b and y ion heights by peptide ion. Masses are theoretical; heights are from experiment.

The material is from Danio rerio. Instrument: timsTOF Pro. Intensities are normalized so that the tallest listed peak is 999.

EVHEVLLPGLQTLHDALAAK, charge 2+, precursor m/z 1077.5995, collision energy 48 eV
1) 289.187	785 = y3
2) 366.177	314 = b3
3) 402.271	500 = y4
4) 473.308	671 = y5
5) 495.220	985 = b4
6) 588.335	585 = y6
7) 594.288	342 = b5
8) 707.372	999 = b6
9) 725.394	585 = y7
10) 820.456	314 = b7
11) 838.478	143 = y8
12) 939.526	128 = y9
13) 1334.743	128 = y13

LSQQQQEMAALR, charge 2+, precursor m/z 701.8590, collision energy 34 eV
1) 288.203	353 = y2
2) 329.182	364 = b3
3) 359.240	259 = y3
4) 430.277	999 = y4
5) 457.241	223 = b4
6) 561.318	447 = y5
7) 585.299	458 = b5
8) 690.360	635 = y6
9) 713.358	270 = b6
10) 818.419	552 = y7
11) 842.400	411 = b7
12) 946.477	482 = y8
13) 973.441	270 = b8
14) 1074.536	235 = y9
15) 1115.515	212 = b10
16) 1202.595	106 = y10

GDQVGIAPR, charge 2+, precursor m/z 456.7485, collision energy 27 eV
1) 173.056	160 = b2
2) 272.172	455 = y2
3) 301.114	181 = b3
4) 343.209	396 = y3
5) 400.183	194 = b4
6) 456.293	346 = y4
7) 457.204	219 = b5
8) 513.314	999 = y5
9) 570.288	223 = b6
10) 612.383	367 = y6
11) 740.441	194 = y7
12) 855.468	173 = y8

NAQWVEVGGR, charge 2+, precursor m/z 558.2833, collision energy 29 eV
1) 289.162	589 = y3
2) 314.146	359 = b3
3) 500.225	807 = b4
4) 517.273	717 = y5
5) 616.341	999 = y6
6) 802.421	461 = y7
7) 827.405	256 = b7
8) 930.479	320 = y8

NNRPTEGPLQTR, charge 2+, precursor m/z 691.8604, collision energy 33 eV
1) 276.167	404 = y2
2) 385.194	281 = b3
3) 404.225	281 = y3
4) 583.295	404 = b5
5) 614.362	438 = y5
6) 671.383	135 = y6
7) 712.337	370 = b6
8) 769.359	101 = b7
9) 800.426	999 = y7
10) 866.411	123 = b8
11) 901.474	236 = y8
12) 998.527	225 = y9
13) 1208.602	146 = b11

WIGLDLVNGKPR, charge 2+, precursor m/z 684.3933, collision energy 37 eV
1) 272.172	770 = y2
2) 300.171	354 = b2
3) 357.192	430 = b3
4) 457.288	146 = y4
5) 571.331	999 = y5
6) 585.303	166 = b5
7) 670.399	153 = y6
8) 698.387	160 = b6
9) 783.484	395 = y7
10) 797.456	229 = b7
11) 898.510	458 = y8
12) 1011.595	166 = y9
13) 1068.616	375 = y10
14) 1096.615	208 = b10
15) 1181.700	62 = y11

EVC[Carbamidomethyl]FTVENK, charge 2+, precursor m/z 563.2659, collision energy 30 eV
1) 261.156	563 = y2
2) 390.198	615 = y3
3) 489.267	871 = y4
4) 590.314	973 = y5
5) 637.265	897 = b5
6) 737.383	640 = y6
7) 897.413	999 = y7

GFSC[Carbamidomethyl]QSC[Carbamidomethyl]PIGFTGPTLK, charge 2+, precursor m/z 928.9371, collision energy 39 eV
1) 260.197	969 = y2
2) 292.129	379 = b3
3) 361.245	151 = y3
4) 458.297	182 = y4
5) 515.319	166 = y5
6) 580.218	999 = b5
7) 616.366	136 = y6
8) 667.250	197 = b6
9) 763.435	711 = y7
10) 820.456	757 = y8
11) 827.281	530 = b7
12) 933.540	136 = y9
13) 1030.593	288 = y10
14) 1037.418	166 = b9

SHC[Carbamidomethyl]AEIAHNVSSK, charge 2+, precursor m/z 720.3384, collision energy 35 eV
1) 225.098	80 = b2
2) 234.145	170 = y2
3) 321.177	333 = y3
4) 385.129	999 = b3
5) 420.245	346 = y4
6) 456.166	297 = b4
7) 534.288	529 = y5
8) 585.209	449 = b5
9) 671.347	516 = y6
10) 698.293	243 = b6
11) 742.384	656 = y7
12) 769.330	237 = b7
13) 855.468	284 = y8
14) 906.389	106 = b8
15) 984.511	206 = y9
16) 1020.432	77 = b9
17) 1055.548	204 = y10
18) 1119.500	121 = b10
19) 1206.532	26 = b11
20) 1215.579	188 = y11
21) 1293.564	28 = b12

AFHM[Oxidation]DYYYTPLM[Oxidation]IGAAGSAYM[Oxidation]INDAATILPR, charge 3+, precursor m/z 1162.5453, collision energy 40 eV
1) 272.172	999 = y2
2) 385.256	524 = y3
3) 498.340	188 = y4
4) 599.388	524 = y5
5) 670.425	247 = y6
6) 741.462	89 = y7
7) 856.489	366 = y8
8) 967.926	376 = b17^2+
9) 970.532	99 = y9
10) 1083.616	673 = y10
11) 1444.124	326 = b26^2+

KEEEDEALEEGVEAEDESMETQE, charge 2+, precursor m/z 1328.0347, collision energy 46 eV
1) 377.167	999 = y3
2) 506.209	581 = y4
3) 516.230	813 = b4
4) 637.250	534 = y5
5) 724.282	767 = y6
6) 760.300	232 = b6
7) 831.337	511 = b7
8) 944.421	534 = b8
9) 968.351	511 = y8
10) 1073.463	209 = b9
11) 1097.394	604 = y9
12) 1168.431	488 = y10
13) 1202.506	441 = b10
14) 1297.474	465 = y11